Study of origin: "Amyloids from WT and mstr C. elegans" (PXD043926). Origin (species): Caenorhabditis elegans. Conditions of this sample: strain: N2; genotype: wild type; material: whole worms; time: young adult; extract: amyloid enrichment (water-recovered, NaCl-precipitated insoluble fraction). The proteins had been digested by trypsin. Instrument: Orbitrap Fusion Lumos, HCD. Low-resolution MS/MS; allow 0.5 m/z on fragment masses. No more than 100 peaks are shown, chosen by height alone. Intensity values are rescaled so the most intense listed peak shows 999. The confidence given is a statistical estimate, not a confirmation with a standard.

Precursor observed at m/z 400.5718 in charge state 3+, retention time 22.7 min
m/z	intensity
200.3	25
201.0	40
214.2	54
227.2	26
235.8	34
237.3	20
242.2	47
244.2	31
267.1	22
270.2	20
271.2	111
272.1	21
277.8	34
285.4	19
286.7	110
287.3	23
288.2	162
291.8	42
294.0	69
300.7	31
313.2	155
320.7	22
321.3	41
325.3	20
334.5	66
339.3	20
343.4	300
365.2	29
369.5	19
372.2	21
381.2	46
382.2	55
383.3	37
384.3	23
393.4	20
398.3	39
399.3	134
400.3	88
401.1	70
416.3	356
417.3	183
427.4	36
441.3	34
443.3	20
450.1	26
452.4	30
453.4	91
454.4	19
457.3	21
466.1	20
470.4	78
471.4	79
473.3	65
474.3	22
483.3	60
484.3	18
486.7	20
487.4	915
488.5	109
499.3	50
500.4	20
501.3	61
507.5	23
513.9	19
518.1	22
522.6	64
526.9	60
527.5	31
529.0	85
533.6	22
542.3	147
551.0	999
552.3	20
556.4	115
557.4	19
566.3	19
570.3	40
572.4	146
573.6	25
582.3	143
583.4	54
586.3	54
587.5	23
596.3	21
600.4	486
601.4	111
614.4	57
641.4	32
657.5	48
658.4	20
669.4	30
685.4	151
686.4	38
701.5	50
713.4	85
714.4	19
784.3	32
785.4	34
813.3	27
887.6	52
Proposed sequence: VGRWTLAQLR [firm]
Matched intensity: 48% | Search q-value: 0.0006 | Precursor neutral mass: 1198.694 Da | Order taken from the database: G2-R3, T5-L6, L9-R10
Fragment matches: 551.0 (y9(2+)) | 487.4 (y4) | 600.4 (y5 or b5) | 416.3 (y3) | 288.2 (y2) | 313.2 (b3) | 582.3 (b5-H2O) | 271.2 (y2-NH3) | 488.5 (y4 13C) | 713.4 (b6) | 583.4 (b5-H2O 13C) | 887.6 (y7) | 499.3 (b4) | 701.5 (y6) | 500.4 (b4 13C) | 714.4 (b6 13C)